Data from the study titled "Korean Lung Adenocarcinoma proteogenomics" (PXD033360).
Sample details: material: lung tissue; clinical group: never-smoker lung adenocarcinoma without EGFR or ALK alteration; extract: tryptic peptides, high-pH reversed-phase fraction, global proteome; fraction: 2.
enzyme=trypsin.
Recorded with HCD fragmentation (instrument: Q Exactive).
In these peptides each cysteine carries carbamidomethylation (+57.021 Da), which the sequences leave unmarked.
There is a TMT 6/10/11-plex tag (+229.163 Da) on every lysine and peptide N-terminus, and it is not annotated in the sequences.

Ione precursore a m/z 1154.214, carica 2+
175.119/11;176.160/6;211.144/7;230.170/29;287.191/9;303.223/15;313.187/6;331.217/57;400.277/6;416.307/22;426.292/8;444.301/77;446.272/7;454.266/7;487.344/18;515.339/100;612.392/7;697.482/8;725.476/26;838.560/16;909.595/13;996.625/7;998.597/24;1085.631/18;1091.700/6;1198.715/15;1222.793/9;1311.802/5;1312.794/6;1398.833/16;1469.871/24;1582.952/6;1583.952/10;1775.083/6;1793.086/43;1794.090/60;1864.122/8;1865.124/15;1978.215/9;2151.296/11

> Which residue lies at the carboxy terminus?
R, that is, arginine.

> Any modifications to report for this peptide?
No, none.

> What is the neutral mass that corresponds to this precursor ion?
It is 2306.413 Da, since (m/z − 1.00728) × 2 gives that value.

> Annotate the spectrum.
175.12 → y1 +R
446.27 → y4 +LSA
998.60 → y10
1085.63 → y11 +S
1198.72 → y12 +L
1311.80 → y13 +L
1398.83 → y14 +S
1469.87 → y15 +A
1582.95 → y16 +L
1793.09 → y18 +PL
1864.12 → y19 +A
331.22 → b1 +T
444.30 → b2 +L
515.34 → b3 +A
612.39 → b4 +P
725.48 → b5 +L
838.56 → b6 +L
909.60 → b7 +A
996.63 → b8 +S
1222.79 → b10 +LL
1775.08 → y18-H2O
426.29 → b2-H2O
1091.70 → b9-H2O
303.22 → a1
416.31 → a2
487.34 → a3
697.48 → a5
211.14 → int PL
454.27 → int PGSVL
230.17 → cleaved tag
1583.95 → y16 iso1
1794.09 → y18 iso1
1865.12 → y19 iso1

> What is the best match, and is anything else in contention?
TLAPLLASLLSPGSVLVLSAR
Chance of being right: 99%

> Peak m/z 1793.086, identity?
You are looking at y18 at m/z 1793.086, which corresponds to the last 18 residues (PLLASLLSPGSVLVLSAR), charge 1+.